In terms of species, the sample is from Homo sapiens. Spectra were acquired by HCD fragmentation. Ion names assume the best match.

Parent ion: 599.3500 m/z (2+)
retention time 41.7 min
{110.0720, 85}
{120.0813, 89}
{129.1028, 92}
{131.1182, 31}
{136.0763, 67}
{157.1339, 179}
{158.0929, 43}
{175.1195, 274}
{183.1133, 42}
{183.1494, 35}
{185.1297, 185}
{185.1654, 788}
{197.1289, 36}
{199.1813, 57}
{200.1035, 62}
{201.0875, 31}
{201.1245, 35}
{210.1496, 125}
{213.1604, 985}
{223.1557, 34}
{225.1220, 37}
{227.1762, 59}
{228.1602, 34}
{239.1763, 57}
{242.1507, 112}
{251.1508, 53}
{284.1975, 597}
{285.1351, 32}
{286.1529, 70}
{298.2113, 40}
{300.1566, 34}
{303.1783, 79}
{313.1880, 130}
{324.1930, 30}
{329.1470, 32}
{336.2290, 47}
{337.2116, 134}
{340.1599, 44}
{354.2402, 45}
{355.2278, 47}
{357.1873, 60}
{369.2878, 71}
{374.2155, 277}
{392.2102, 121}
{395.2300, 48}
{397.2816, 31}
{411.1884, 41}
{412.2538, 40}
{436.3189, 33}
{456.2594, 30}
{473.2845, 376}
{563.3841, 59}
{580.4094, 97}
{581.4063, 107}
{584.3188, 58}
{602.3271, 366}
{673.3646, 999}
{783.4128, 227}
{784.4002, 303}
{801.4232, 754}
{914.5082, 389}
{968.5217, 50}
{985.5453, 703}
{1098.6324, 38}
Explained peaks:
175.1195  y1+ +R
303.1783  y2+ +Q
374.2155  y3+ +A
473.2845  y4+ +V
602.3271  y5+ +E
673.3646  y6+ +A
801.4232  y7+ +Q
914.5082  y8+ +L
985.5453  y9+ +A
1098.6324  y10+ +L
213.1604  b2+ +VL
284.1975  b3+ +A
397.2816  b4+ +L
158.0929  y1-NH3+
286.1529  y2-NH3+
357.1873  y3-NH3+
456.2594  y4-NH3+
584.3188  y5-H2O+
783.4128  y7-H2O+
784.4002  y7-NH3+
392.2102  y7-H2O++
968.5217  y9-NH3+
185.1654  a2+
369.2878  a4+
157.1339  int LA-CO
185.1297  int LA
200.1035  int QA
201.0875  int AE
242.1507  int LQ
298.2113  int LAL
300.1566  int AEV
313.1880  int ALQ
329.1470  int QAE
Best match: VLALQAEVAQR [firm, 99%]
Mods: none
Chemical formula: C52H92N16O16
Calculated monoisotopic mass: 1196.6877 Da
Precursor error: -1.9 ppm
Backbone bonds with an ion: 10 of 10
Protein: Adenylyltransferase and sulfurtransferase MOCS3 (MOCS3, O95396)
Organism: Homo sapiens
Precursor neutral mass: 1196.685 Da